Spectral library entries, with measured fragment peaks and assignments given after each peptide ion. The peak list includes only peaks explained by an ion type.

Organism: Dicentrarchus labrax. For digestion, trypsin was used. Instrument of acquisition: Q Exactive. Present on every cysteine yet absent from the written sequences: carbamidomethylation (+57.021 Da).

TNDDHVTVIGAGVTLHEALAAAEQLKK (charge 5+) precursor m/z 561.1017
(1309.724 22.8) = y12 M+1
(1308.730 20.4) = y12
(1172.674 35.4) = y11 M+1
(1171.669 31.7) = y11
(1042.625 32.4) = y10
(971.596 35.1) = y9
(904.005 73.4) = y18 2+
(882.394 86.3) = b8
(864.381 66.6) = b8-H2O
(858.504 83.9) = y8
(839.976 56.0) = y16 2+
(787.466 100.0) = y7
(783.325 58.2) = b7
(765.315 74.0) = b7-H2O
(762.433 48.6) = y14 2+ M+1
(761.934 38.1) = y14 2+
(716.429 85.2) = y6
(682.280 47.7) = b6
(664.269 22.3) = b6-H2O
(654.866 52.9) = y12 2+
(645.395 45.1) = y5
(583.212 54.8) = b5
(555.215 25.2) = a5
(516.350 29.2) = y4
(508.290 23.0) = y14 3+
(371.229 21.7) = internal-TVIG
(329.146 22.2) = internal-AEQ
(275.208 41.7) = y2
(242.186 19.7) = internal-LK
(216.098 18.4) = b2
(215.139 20.8) = internal-TL
(201.123 36.6) = internal-VT
ID confidence: 0.99

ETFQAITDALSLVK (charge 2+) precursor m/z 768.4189
(1305.737 3.0) = y12
(1158.674 8.8) = y11
(1141.649 9.6) = y11-NH3
(1030.615 46.0) = y10
(959.577 44.6) = y9
(846.493 63.7) = y8
(745.446 15.1) = y7
(630.419 15.0) = y6
(577.262 7.1) = b5
(570.835 4.6) = y11-H2O 2+
(559.382 6.5) = y5
(559.251 20.9) = b5-H2O
(506.225 4.3) = b4
(488.213 19.1) = b4-H2O
(448.220 3.7) = internal-TFQA
(446.298 21.1) = y4
(401.203 6.7) = internal-AITD
(377.182 15.0) = internal-TFQ
(360.155 15.9) = b3-H2O
(359.265 8.1) = y3
(347.171 8.8) = internal-FQA
(288.119 5.2) = internal-TDA
(276.134 40.9) = internal-FQ
(249.123 3.0) = internal-TF
(246.181 8.0) = y2
(231.098 13.0) = b2
(221.128 4.7) = internal-TF-CO
(213.087 21.7) = b2-H2O
(203.103 8.0) = a2
(201.124 4.3) = internal-LS
(200.103 5.2) = internal-QA
(147.113 12.6) = y1
(130.087 6.7) = y1-NH3
(129.102 8.2) = y1-H2O
(120.081 100.0) = immonium F
ID confidence: 0.99

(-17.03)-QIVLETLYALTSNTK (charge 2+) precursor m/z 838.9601
(1111.597 74.5) = y10
(1010.549 27.3) = y9
(897.464 100.0) = y8
(762.443 31.2) = b7-H2O
(734.400 37.5) = y7
(663.365 49.5) = y6
(649.355 93.1) = b6-H2O
(566.318 26.5) = b5
(550.282 66.5) = y5
(449.236 52.8) = y4
(437.274 70.9) = b4
(409.280 22.1) = a4
(362.203 21.2) = y3
(342.200 28.1) = internal-VLE
(324.191 62.3) = b3
(296.197 21.4) = a3
(243.134 53.4) = internal-LE
(213.160 15.9) = internal-IV
(197.128 24.4) = a2
(136.076 26.7) = immonium Y
ID confidence: 0.99

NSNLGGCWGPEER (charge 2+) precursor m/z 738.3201
(1047.431 100.0) = y9
(990.407 37.5) = y8
(933.380 10.9) = y7
(773.357 29.9) = y6
(587.279 47.6) = y5
(570.250 11.8) = y5-NH3
(530.257 33.3) = y4
(513.232 9.4) = y4-NH3
(316.125 40.6) = b3
(304.161 22.5) = y2
(299.098 14.5) = b3-NH3
(298.114 10.9) = b3-H2O
(228.134 10.1) = internal-NL
(202.082 86.9) = b2
(200.139 14.0) = internal-NL-CO
(185.056 11.7) = b2-NH3
(175.119 17.1) = y1
(174.088 18.6) = a2
(115.050 7.4) = internal-GG
ID confidence: 0.99

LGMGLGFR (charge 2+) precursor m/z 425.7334
(737.376 21.2) = y7
(680.355 10.7) = y6
(549.315 32.3) = y5
(532.288 1.3) = y5-NH3
(492.293 6.5) = y4
(475.267 1.2) = y4-NH3
(379.209 12.9) = y3
(362.183 3.2) = y3-NH3
(359.173 1.2) = b4
(331.180 2.7) = a4
(322.188 1.3) = y2
(305.161 1.9) = y2-NH3
(246.091 2.4) = internal-GMG
(228.134 1.3) = internal-GLG
(205.098 1.1) = internal-GF
(189.070 3.0) = internal-GM
(177.103 1.3) = internal-GF-CO
(175.119 9.4) = y1
(171.113 12.3) = b2
(161.074 2.3) = internal-GM-CO
(158.092 3.3) = y1-NH3
(143.118 8.0) = a2
(120.081 13.0) = immonium F
(112.087 1.2) = immonium R-NH3
(104.053 40.6) = immonium M
(86.097 100.0) = immonium L/I
ID confidence: 0.99

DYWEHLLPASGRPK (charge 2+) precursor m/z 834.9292
(1204.681 8.2) = y11
(1075.640 15.7) = y10
(957.446 17.2) = b7
(938.578 34.5) = y9
(929.448 3.8) = a7
(844.361 32.7) = b6
(826.424 3.8) = precursor-H2O 2+ M+1
(825.924 2.6) = precursor-H2O 2+
(825.493 57.5) = y8
(816.364 13.8) = a6
(808.468 3.7) = y8-NH3
(777.916 5.1) = y13 2+ M+1
(777.416 3.9) = y13 2+
(731.277 26.0) = b5
(712.409 100.0) = y7
(703.281 10.5) = a5
(695.383 5.2) = y7-NH3
(615.355 5.3) = y6
(594.219 5.3) = b4
(538.321 5.9) = y10 2+
(469.252 4.2) = internal-PASGR
(465.176 4.8) = b3
(457.289 3.5) = y4
(380.193 5.2) = internal-EHL
(316.129 3.5) = internal-WE
(279.097 4.4) = b2
(267.109 6.4) = internal-EH
(251.150 12.7) = internal-HL
(251.102 10.7) = a2
(249.098 3.4) = internal-EH-H2O
(244.166 8.5) = y2
(239.113 5.1) = internal-EH-CO
(223.155 4.9) = internal-HL-CO
(159.092 35.3) = immonium W
(147.113 3.8) = y1
(136.076 9.9) = immonium Y
(130.086 3.3) = y1-NH3
(129.102 12.1) = y1-H2O
ID confidence: 0.99